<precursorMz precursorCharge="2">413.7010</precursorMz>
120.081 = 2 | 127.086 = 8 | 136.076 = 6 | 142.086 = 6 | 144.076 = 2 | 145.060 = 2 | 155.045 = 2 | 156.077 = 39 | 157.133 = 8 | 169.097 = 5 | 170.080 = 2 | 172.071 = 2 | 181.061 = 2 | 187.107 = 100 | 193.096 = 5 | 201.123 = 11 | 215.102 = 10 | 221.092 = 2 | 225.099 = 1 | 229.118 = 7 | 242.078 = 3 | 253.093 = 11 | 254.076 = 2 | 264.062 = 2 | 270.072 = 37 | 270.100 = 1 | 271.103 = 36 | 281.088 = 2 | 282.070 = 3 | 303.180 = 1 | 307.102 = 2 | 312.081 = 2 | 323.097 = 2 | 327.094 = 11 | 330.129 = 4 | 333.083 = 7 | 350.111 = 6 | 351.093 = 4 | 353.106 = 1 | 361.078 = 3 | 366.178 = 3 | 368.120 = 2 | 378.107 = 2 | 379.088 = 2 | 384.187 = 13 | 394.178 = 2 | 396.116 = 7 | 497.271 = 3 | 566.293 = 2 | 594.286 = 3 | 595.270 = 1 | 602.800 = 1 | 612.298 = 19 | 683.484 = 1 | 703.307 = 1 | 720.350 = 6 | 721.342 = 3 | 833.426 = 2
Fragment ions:
- 187.11: a2
- 156.08: y1
- 271.10: y2
- 612.30: y5
- 384.19: y3
- 201.12: int DI-CO
- 253.09: y2-H2O
- 215.10: b2
- 229.12: int DI
- 330.13: b3
- 594.29: y5-H2O
- 366.18: y3-H2O
- 497.27: y4
Shortlist:
* DVDIIDH: confident
PTMs: none
Molecular formula: C35H55N9O14
Monoisotopic mass: 825.3868 Da
Precursor mass error: +0.7 ppm
Bonds covered: 5 of 6
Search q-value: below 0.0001
Protein: Filamin-A (FLNA, P21333)
Location: 922-928
Species: Homo sapiens
Precursor neutral mass: 825.387 Da
Termini: one end was not made by the enzyme

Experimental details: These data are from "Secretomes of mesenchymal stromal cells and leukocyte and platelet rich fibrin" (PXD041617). Derived from Homo sapiens. Experimental condition: material: L-PRF conditioned medium; extract: conditioned medium, 3 kDa ultrafiltration. The proteins had been digested by trypsin. Fragment spectra were generated by HCD and measured on LTQ Orbitrap Elite.